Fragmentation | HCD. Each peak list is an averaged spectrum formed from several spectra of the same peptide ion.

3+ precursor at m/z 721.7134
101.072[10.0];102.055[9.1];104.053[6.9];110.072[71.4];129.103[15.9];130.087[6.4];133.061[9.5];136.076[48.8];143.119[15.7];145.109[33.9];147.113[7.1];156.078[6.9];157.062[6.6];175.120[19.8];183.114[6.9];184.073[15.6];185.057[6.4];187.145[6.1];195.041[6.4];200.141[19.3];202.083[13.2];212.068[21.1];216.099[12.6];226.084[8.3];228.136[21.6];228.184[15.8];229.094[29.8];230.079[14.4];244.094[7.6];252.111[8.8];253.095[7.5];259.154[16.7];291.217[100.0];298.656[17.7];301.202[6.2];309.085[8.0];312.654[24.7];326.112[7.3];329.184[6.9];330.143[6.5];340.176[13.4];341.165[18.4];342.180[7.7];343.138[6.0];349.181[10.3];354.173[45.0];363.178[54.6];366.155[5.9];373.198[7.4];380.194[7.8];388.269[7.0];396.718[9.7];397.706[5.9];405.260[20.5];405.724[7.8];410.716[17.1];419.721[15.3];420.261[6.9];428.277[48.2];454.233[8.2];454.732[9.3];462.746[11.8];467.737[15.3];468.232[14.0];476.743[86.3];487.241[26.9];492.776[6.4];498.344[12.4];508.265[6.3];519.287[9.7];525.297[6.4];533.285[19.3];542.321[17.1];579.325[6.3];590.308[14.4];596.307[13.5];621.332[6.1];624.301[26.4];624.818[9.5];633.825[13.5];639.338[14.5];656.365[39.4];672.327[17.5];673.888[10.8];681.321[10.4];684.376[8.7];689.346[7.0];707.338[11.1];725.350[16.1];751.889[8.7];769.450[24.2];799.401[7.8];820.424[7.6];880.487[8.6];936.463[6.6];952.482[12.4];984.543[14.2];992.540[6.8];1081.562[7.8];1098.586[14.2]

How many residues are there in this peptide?
A total of 16 residues.

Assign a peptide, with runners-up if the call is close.
1) (+144.10)-NNNHTININSQINNHK(+144.10): 0.99

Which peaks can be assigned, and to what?
101.072 imm Q; 110.072 imm H; 145.109 tag ion; 184.073 int. NS-18; 200.141 int. IN-28; 202.083 int. NS; 216.099 int. SQ; 228.136 int. IN; 229.094 int. NN; 252.111 int. NH; 259.154 b1; 291.217 y1; 312.654 b4^2; 329.184 int. TIN; 330.143 int. NSQ; 342.180 int. NIN; 354.173 b5-18^2; 363.178 b5^2; 366.155 int. NNH; 373.198 b2; 410.716 b6-18^2; 419.721 b6^2; 428.277 y2; 467.737 b7-18^2; 468.232 b7-17^2; 476.743 b7^2; 487.241 b3; 492.776 y7^2; 525.297 y3-17; 533.285 b8^2; 542.321 y3; 590.308 b9^2; 596.307 a4; 624.301 b4; 624.818 b10-18^2; 633.825 b10^2; 639.338 y4-17; 656.365 y4; 689.346 b11-17^2; 707.338 b5-18; 725.350 b5; 769.450 y5; 820.424 b6-18; 880.487 y6-17; 952.482 b7; 984.543 y7; 1081.562 y8-17; 1098.586 y8

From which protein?
Flap endonuclease 1 (FEN1, Q7K734), residues 612 to 627.